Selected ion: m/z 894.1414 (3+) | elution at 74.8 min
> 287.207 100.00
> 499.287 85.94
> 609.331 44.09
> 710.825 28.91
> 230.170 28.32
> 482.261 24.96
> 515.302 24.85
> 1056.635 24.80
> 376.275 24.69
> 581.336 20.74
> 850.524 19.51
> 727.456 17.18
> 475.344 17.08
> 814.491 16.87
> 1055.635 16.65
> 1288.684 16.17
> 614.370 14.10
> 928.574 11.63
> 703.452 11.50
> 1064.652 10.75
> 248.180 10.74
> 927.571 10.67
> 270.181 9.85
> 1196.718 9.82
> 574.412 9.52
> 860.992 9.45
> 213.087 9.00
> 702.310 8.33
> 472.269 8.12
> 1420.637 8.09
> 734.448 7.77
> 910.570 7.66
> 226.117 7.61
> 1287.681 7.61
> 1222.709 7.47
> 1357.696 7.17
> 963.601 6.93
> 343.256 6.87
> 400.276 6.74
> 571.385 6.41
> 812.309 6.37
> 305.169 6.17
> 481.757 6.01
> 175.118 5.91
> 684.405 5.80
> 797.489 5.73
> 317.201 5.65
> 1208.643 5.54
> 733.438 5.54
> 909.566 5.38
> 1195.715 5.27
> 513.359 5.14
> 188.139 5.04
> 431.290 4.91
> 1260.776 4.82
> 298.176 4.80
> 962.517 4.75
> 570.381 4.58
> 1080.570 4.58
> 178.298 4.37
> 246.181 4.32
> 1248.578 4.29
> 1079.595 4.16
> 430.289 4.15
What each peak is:
376.28: y1 +K(+229.16)
475.34: y2 +V
574.41: y3 +V
703.45: y4 +E
850.52: y5 +F
963.60: y6 +L
1064.65: y7 +T
1260.78: y9 +PV
472.27: b3 +(+229.16)-ANG
609.33: b4 +H
305.17: b4^2+
481.76: b7^2+ +PQQ
1248.58: b10 +NGD
1420.64: b12 +GD
710.83: b12^2+
702.31: b12-NH3^2+
581.34: a4
298.18: int PVT
230.17: whole tag
Best hit: (+229.16)-ANGHPQQNGDGDPVTLFEVVK(+229.16)
Estimated confidence: almost certain
Mods: a TMT 6/10/11-plex tag on the N-terminus and a TMT 6/10/11-plex tag on K21
Chemical formula: C112[13C]8H188N30[15N]2O37
Monoisotopic mass: 2679.4022 Da
Precursor mass error: +0.1 ppm
Cleavages seen: 12 of 20
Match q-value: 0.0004
Species: Mus musculus
Residues whose order the peaks leave open: A1-G3, P5-Q7, N8-D10, G11-D12, P13-V14

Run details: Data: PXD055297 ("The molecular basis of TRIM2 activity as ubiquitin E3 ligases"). The study covers Homo sapiens and Mus musculus. Lysis, reduction/alkylation, SP3 trypsin digestion, TMT isobaric labelling, pooling, offline high pH reversed-phase fractionation; nanoLC C18 with DDA on Orbitrap Fusion Lumos, positive mode. Protein cleavage by trypsin. The fragments were produced by HCD.